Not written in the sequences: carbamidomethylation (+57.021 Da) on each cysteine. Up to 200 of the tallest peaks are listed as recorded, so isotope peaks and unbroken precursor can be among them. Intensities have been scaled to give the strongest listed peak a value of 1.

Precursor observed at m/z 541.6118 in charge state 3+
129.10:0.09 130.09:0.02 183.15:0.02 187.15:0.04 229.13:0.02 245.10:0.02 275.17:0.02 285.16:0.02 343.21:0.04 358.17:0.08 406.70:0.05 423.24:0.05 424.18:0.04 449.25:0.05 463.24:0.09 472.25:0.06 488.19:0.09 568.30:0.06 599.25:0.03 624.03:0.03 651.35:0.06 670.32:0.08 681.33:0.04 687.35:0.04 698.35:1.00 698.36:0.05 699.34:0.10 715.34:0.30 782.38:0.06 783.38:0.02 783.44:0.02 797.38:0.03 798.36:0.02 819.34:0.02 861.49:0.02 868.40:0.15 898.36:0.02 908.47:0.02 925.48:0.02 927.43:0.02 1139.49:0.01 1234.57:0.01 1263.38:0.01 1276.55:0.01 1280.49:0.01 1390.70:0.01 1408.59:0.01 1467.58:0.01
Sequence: KVPGEGM[+15.9949]PLPEEPAR
Estimated confidence: fairly high
Also possible: none close
Modified residues: oxidation on M7; Molecular formula: C70H115N19O23S; Mass error: +0.1 ppm; Matched intensity: 59%
Ion assignments: 343.21 y3 +PAR, 472.25 y4 +E, 698.35 y6 +PE, 568.30 b6, 715.34 b7 +M[+15.9949], 358.17 b7++, 406.70 b8++ +P, 925.48 b9 +L, 463.24 b9++, 681.33 y6-NH3, 651.35 b7-CH4SO, 861.49 b9-CH4SO

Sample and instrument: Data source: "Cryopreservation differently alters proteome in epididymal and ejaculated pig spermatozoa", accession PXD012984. Biological source: Sus scrofa domesticus. Conditions of this sample: material: spermatozoa. Proteins were cut into peptides with trypsin. Acquisition instrument: TripleTOF 5600.